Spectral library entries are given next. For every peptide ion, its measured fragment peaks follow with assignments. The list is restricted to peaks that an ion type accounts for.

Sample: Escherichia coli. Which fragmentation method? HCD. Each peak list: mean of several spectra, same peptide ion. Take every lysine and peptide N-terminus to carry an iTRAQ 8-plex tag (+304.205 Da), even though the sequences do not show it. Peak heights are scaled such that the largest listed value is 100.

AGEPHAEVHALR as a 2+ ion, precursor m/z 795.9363
110.072:60 "H immonium"
175.120:69 "y1"
209.105:16 "int(HA)"
235.121:7 "int(PH)"
288.205:7 "y2"
305.212:26 "whole tag"
348.255:9 "a1"
359.243:16 "y3"
376.249:85 "b1"
433.270:33 "b2"
437.217:25 "int(HAEV)"
496.300:17 "y4"
498.756:19 "b7^2"
534.327:31 "a3"
548.294:8 "b8^2"
562.317:78 "b3"
595.370:38 "y5"
652.340:6 "b10^2"
724.414:9 "y6"
778.418:7 "b5-H2O"
786.925:18 "precursor-H2O^2"
787.422:20 "precursor-NH3^2"
996.502:9 "b7"
1029.567:100 "y9"
1095.585:7 "b8"
1215.629:43 "y11"
Confidence in the match: high, 99%

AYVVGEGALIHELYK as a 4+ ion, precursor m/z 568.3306
102.056:22 "E immonium"
110.072:51 "H immonium"
136.077:57 "Y immonium"
157.098:10 "int(VG)"
159.077:10 "int(GE-CO)"
187.072:16 "int(GE)"
242.151:9 "int(GAL)"
244.094:13 "int(GEG)"
251.152:6 "int(IH)"
267.110:16 "int(HE)"
305.211:20 "whole tag"
315.132:8 "int(GEGA)"
376.248:79 "b1"
380.195:9 "int(IHE)"
451.318:53 "y1"
497.289:22 "y5^2"
511.318:21 "a2"
539.313:100 "b2"
614.380:18 "y2"
638.382:61 "b3"
674.403:9 "y9^2"
727.467:15 "y3"
737.445:6 "b4"
767.433:15 "y11^2"
856.508:18 "y4"
993.568:20 "y5"
Confidence in the match: high, 99%

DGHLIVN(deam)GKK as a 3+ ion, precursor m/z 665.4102
110.072:88 "H immonium"
305.213:60 "whole tag"
307.665:88 "b3^2"
364.207:52 "b4^2"
420.240:100 "b1"
420.749:13 "b5^2"
451.319:74 "y1"
470.826:72 "y3^2"
477.263:41 "b2"
528.340:22 "y4^2"
586.327:29 "a3"
614.323:75 "b3"
699.408:14 "a4"
727.410:46 "b4"
840.490:35 "b5"
940.644:24 "y3"
1054.590:33 "b7"
Confidence in the match: high, 99%

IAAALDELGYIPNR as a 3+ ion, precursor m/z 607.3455
102.056:52 "E immonium"
136.077:98 "Y immonium"
143.083:13 "int(AA)"
157.135:18 "int(AL-CO)"
171.115:9 "int(LG)"
175.120:49 "y1"
185.130:15 "int(AL)"
201.125:13 "int(LD-CO)"
211.146:9 "int(IP)"
212.105:14 "int(PN)"
215.141:11 "int(EL-CO)"
229.118:18 "int(LD)"
243.136:10 "int(EL)"
245.079:28 "int(DE)"
256.168:9 "int(AAL)"
272.138:13 "y2-NH3"
305.213:34 "whole tag"
369.191:45 "y3-NH3"
386.218:69 "y3"
418.298:59 "b1"
489.336:43 "b2"
499.304:23 "y4"
560.374:61 "b3"
631.412:65 "b4"
719.390:100 "y6"
744.498:15 "b5"
832.474:21 "y7"
859.523:35 "b6"
961.523:9 "y8"
988.567:28 "b7"
Confidence in the match: high, 99%